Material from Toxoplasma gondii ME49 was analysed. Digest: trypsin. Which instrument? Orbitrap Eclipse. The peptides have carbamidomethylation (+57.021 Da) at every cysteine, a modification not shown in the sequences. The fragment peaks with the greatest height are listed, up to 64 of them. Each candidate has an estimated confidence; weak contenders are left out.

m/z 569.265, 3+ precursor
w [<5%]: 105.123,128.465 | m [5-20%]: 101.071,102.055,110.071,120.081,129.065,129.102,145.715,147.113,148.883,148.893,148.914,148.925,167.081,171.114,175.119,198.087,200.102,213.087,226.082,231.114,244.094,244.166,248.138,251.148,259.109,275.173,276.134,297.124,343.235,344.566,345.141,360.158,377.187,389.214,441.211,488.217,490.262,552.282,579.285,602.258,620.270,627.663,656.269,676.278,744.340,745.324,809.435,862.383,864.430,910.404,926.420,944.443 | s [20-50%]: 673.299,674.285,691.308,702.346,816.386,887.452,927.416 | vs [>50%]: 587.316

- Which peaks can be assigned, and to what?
  y1: 147.11
y2: 275.17
y3: 389.21
y4: 490.26
y5: 587.32
y6: 702.35
y7: 816.39
y8: 944.44
b2: 276.13
b3: 377.19
b5: 620.27
b6: 691.31
y1-H2O: 129.10
y8-NH3: 927.42
b2-NH3: 259.11
b3-NH3: 360.16
b4-H2O: 488.22
b5-H2O: 602.26
b6-H2O: 673.30
b6-NH3: 674.29
b7-H2O: 744.34
b7-NH3: 745.32
a1: 101.07
a2: 248.14
AQ internal: 200.10
DP internal: 213.09
EN-H2O internal: 226.08
EN internal: 244.09
TEN internal: 345.14
PTNQ internal: 441.21
Imm-E: 102.06
Imm-F: 120.08

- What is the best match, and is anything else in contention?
  1. QFTENAAQNDPTNQK, 99%

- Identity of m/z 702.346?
  m/z 702.346: y6, the last 6 residues (DPTNQK), charge 1+.